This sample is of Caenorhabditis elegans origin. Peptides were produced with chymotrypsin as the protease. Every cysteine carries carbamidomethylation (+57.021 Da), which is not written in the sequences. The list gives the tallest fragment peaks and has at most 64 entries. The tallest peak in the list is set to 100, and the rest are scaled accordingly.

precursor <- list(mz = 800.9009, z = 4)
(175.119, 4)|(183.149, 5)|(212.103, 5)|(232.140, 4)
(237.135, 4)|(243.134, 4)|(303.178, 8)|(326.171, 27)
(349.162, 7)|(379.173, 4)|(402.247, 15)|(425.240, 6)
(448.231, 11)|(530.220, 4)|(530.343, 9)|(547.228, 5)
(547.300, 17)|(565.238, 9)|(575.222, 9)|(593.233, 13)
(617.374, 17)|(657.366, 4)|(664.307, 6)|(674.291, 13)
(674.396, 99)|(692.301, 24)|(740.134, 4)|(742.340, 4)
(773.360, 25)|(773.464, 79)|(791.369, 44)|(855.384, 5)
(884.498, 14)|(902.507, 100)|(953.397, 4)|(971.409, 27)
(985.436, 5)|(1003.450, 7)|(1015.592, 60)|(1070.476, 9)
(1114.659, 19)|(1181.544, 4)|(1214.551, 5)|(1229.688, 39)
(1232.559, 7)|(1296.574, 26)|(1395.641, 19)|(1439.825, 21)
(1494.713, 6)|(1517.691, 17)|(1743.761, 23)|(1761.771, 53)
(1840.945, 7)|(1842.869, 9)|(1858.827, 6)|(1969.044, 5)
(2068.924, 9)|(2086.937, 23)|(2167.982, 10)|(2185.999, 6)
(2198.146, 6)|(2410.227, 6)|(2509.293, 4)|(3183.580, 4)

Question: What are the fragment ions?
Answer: y1 175.119; y2 232.140; y3 303.178; y4 402.247; y5 530.343; y6 617.374; y7 674.396; y8 773.464; y9 902.507; y10 1015.592; y11 1114.659; y12 1229.688; y14 1439.825; y18 1840.945; y19 1969.044; y22 2198.146; y24 2410.227; y25 2509.293; b5 593.233; b6 692.301; b7 791.369; b9 1003.450; b12 1232.559; b17 1761.771; b18 1858.827; b20 2086.937; b21 2185.999; y7-17 657.366; y9-18 884.498; b5-18 575.222; b6-18 674.291; b7-18 773.360; b9-18 985.436; b17-18 1743.761; b20-18 2068.924; b21-18 2167.982; a5 565.238; a6 664.307; int. PN 212.103; int. HV 237.135; int. IE 243.134; int. DPI 326.171; int. PNH 349.162; int. PIDV 425.240; int. PNHV 448.231; int. PNHVV 547.300

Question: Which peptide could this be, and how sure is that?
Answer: EDPNHVVPDTGAKGDNDPIDVIEVGSKVAGR - very strong, 99%

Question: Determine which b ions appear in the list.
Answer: b5, b6, b7, b9, b12, b17, b18, b20 and b21.